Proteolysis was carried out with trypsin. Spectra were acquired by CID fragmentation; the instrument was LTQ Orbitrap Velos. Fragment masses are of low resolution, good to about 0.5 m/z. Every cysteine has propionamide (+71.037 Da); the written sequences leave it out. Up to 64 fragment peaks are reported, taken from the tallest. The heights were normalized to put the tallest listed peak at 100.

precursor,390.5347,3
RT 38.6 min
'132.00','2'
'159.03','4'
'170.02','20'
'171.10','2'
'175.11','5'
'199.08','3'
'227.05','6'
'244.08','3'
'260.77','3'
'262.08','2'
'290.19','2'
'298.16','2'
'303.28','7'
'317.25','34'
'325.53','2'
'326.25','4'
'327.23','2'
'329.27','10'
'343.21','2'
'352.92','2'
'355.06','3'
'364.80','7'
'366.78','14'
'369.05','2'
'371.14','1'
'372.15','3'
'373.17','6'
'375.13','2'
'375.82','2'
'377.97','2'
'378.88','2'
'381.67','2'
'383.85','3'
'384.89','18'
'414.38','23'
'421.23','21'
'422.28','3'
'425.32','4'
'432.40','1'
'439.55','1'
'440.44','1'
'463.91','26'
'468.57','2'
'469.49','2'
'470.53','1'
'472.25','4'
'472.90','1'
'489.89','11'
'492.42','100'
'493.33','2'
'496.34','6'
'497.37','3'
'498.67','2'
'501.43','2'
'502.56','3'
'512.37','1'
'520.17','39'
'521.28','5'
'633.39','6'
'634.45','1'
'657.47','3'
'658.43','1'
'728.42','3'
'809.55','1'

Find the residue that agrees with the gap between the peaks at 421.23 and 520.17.
gap=98.94; residue=valine (V); residue mass=99.07

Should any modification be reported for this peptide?
No, none to report.

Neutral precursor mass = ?
1168.582 Da, i.e. (m/z − 1.00728) × 3.

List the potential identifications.
WGVVAHVMDR (99%)

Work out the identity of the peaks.
y1	175.11
y3	421.23
y4	520.17
y5	657.47
y5^2	329.27
y6	728.42
y6^2	364.80
y7^2	414.38
y8^2	463.91
y9^2	492.42
b2	244.08
prec-18^3	384.89
y3 13C	422.28
y4 13C	521.28
y5 13C	658.43

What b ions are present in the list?
b2.